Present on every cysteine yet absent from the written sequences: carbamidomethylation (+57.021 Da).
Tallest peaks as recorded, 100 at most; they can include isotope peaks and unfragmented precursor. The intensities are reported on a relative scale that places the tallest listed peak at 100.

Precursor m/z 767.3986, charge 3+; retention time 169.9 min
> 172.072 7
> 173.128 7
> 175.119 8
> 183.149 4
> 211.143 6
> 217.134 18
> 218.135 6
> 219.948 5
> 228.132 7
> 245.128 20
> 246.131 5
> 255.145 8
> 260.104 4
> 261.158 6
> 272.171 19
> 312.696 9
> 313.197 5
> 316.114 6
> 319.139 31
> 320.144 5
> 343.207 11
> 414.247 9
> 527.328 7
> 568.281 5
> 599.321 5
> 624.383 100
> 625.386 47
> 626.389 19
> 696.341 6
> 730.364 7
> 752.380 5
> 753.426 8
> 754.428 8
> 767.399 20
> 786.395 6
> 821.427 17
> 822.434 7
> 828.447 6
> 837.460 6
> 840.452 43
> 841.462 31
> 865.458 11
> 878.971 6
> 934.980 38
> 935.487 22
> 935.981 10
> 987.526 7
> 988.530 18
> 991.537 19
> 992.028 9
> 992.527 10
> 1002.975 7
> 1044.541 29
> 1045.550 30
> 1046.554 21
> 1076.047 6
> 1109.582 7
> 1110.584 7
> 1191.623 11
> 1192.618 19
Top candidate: unidentified

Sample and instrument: The sample analysed here came from Mus musculus. Sample conditions: material: whole brain; genotype: microglia-specific Grb2 knockout (Cx3cr1-Cre Grb2 fl/fl); health: hydrocephalus. Digestion of the proteins employed trypsin. Instrument: Q Exactive Plus (fragmentation by HCD).